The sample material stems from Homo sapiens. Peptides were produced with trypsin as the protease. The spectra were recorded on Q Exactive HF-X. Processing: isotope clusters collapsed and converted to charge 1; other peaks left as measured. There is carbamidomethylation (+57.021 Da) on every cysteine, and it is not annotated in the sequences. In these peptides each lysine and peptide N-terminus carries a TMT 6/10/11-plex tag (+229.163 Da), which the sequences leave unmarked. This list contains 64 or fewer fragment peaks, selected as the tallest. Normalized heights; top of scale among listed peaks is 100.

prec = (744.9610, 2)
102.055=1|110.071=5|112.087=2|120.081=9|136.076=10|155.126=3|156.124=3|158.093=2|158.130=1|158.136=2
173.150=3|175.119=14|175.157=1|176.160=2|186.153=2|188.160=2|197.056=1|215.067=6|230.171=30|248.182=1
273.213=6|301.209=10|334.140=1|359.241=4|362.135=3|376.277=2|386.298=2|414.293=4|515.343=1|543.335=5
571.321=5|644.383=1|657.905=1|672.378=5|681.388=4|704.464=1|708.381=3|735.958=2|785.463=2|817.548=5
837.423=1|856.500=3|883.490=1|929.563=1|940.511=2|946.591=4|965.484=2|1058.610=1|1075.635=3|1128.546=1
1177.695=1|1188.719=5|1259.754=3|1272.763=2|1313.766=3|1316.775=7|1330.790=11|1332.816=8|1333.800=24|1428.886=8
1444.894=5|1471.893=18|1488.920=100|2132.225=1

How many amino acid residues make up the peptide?
It contains 9 residues.

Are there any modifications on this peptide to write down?
No modification to report.

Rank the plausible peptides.
ALEELATKR
Probability: 0.99

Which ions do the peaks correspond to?
Imm-E 102.055
Imm-R-NH3 112.087
y1-NH3 158.093
y1 175.119
whole tag 230.171
a1 273.213
b1 301.209
a2 386.298
b2 414.293
a3 515.343
b3 543.335
a4 644.383
b8²⁺ 657.905
b4 672.378
y4 704.464
precursor-H2O²⁺ 735.958
b5 785.463
y5 817.548
b6 856.500
y6-NH3 929.563
y6 946.591
y7-NH3 1058.610
y7 1075.635
y8 1188.719
precursor 1488.920

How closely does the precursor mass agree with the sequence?
We calculate m/z 744.9611, so the error is -0.2 ppm.

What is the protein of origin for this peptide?
Tubulin polymerization-promoting protein family member 3 (TPPP3, Q9BW30), residues 78 to 86.